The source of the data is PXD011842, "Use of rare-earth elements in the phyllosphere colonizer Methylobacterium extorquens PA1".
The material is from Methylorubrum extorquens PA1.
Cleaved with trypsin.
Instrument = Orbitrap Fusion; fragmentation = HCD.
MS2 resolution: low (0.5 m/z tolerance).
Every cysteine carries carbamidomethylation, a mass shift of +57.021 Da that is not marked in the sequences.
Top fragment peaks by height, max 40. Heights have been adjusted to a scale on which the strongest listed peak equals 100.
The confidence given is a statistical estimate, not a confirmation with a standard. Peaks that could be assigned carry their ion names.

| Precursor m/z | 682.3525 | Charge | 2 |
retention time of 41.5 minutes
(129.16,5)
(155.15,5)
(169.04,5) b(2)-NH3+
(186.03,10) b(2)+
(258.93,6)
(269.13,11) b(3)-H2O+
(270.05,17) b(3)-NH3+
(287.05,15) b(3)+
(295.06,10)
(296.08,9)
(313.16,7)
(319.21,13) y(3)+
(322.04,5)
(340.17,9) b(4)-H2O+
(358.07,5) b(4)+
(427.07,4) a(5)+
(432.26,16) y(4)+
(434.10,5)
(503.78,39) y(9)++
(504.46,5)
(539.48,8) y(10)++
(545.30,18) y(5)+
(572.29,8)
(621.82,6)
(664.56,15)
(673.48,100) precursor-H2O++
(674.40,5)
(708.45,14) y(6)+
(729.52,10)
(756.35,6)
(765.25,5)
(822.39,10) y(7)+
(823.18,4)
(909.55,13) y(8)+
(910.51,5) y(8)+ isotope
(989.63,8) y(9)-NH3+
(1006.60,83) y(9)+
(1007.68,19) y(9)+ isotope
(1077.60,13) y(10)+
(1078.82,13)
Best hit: QGTAPSNYIISGR
Certainty: very strong
Mods: none | Elemental formula: C58H94N18O20 | Theoretical neutral mass: 1362.6892 Da | Precursor mass error: +0.9 ppm | Intensity explained: 77% | Cleavages seen: 9 of 12 | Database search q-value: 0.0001 | Protein's organism: Methylorubrum extorquens | Observed mass: 1362.690 Da